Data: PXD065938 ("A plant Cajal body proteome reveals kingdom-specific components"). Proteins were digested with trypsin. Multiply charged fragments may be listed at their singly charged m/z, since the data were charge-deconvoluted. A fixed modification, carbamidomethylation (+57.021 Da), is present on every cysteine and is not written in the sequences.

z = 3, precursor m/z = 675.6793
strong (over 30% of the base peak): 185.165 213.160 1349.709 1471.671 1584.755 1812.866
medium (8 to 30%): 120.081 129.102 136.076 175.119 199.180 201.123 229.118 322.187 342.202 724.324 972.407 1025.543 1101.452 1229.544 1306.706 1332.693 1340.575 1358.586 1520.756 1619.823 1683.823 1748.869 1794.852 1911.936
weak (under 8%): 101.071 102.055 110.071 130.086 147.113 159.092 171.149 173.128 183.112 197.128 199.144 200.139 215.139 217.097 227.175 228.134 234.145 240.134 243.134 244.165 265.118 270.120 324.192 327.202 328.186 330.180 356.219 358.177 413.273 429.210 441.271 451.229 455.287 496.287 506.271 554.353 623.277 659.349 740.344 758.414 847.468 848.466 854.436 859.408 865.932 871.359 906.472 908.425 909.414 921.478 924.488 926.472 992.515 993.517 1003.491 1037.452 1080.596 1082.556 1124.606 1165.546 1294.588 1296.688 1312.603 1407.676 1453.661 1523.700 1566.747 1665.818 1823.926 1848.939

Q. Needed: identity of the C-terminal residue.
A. Arginine (R).

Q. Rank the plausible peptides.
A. IVEVLLEKETM[Oxidation]TGDEFR (very high)

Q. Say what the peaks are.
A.
y1: 175.119
y2: 322.187
y3: 451.229
y5: 623.277
y6: 724.324
y7: 871.359
y8: 972.407
y9: 1101.452
y10: 1229.544
y11: 1358.586
y12: 1471.671
y13: 1584.755
y14: 1683.823
y15: 1812.866
y16: 1911.936
b2: 213.160
b3: 342.202
b4: 441.271
b5: 554.353
y9-CH4SO: 1037.452
y10-CH4SO: 1165.546
y11-CH4SO: 1294.588
y11-H2O: 1340.575
y12-CH4SO: 1407.676
y12-H2O: 1453.661
y13-CH4SO: 1520.756
y13-H2O: 1566.747
y14-CH4SO: 1619.823
y14-H2O: 1665.818
y15-CH4SO: 1748.869
y15-H2O: 1794.852
b3-H2O: 324.192
a2: 185.165
a4: 413.273
int LL-CO: 199.180
int VE-CO: 201.123
int LE-CO: 215.139
int LL: 227.175
int VE: 229.118
int LE: 243.134
int VEV: 328.186
int LLE: 356.219
int EVLL: 455.287
imm. E: 102.055
imm. F: 120.081

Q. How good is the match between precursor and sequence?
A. The error is +1.2 ppm relative to the theoretical m/z of 675.6785.